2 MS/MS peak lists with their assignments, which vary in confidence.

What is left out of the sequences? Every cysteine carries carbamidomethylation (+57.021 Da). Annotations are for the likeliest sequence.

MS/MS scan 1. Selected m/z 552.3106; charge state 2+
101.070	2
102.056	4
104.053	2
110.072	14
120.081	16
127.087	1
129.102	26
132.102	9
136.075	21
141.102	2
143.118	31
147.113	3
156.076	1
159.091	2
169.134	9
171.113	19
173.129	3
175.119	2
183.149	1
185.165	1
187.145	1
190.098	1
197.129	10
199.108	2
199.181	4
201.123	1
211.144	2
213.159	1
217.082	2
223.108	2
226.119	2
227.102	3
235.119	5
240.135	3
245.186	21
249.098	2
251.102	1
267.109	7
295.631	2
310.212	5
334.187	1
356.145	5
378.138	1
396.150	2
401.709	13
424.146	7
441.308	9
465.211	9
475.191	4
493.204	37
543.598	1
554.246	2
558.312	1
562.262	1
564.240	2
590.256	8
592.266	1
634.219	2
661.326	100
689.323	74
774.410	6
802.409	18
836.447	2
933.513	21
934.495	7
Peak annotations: nothing assigned
ID: not identified
Measured neutral mass: 1102.607 Da

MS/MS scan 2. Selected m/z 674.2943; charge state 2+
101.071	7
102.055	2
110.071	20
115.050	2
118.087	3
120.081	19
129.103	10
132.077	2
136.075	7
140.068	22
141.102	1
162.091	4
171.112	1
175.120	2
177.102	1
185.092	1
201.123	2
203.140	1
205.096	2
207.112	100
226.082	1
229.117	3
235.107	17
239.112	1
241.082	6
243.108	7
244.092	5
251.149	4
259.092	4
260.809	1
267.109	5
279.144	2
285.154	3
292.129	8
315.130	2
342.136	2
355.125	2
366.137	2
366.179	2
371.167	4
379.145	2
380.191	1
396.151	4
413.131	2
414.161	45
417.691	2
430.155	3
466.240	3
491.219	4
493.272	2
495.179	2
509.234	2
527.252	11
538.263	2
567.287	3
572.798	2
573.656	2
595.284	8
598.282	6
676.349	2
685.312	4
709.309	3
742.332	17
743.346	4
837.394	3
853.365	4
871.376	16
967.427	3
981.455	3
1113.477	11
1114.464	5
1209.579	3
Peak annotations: 414.161 -> y3 +HEE; 598.282 -> y5 +AL; 685.312 -> y6 +S; 742.332 -> y7 +G; 871.376 -> y8 +E; 1113.477 -> y11 +GGQ; 235.107 -> b2 +SF; 292.129 -> b3 +G; 259.092 -> y2-H2O; 396.151 -> y3-H2O; 509.234 -> y4-H2O; 853.365 -> y8-H2O; 491.219 -> y9-H2O²⁺; 207.112 -> a2; 115.050 -> int(GG); 177.102 -> int(FG-CO); 205.096 -> int(FG); 239.112 -> int(HE-CO); 243.108 -> int(GGQ); 251.149 -> int(LH); 267.109 -> int(HE); 315.130 -> int(GQE); 380.191 -> int(LHE); 101.071 -> Q immonium; 102.055 -> E immonium; 110.071 -> H immonium; 120.081 -> F immonium
ID: SFGGQEGSALHEE
Probability: 99%
PTMs: none
Formula: C56H82N16O23
Monoisotopic mass: 1346.5739 Da
Error: +0.1 ppm
Bond coverage: 7 of 12
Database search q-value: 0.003
Measured neutral mass: 1346.574 Da

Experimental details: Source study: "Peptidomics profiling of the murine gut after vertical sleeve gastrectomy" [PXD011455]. Organism of origin: Mus musculus. Sample conditions: extract: 80% acetonitrile supernatant, HLB solid phase extraction, reduced and alkylated peptides. Digestion protocol: none (no protease). The instrument was Q Exactive.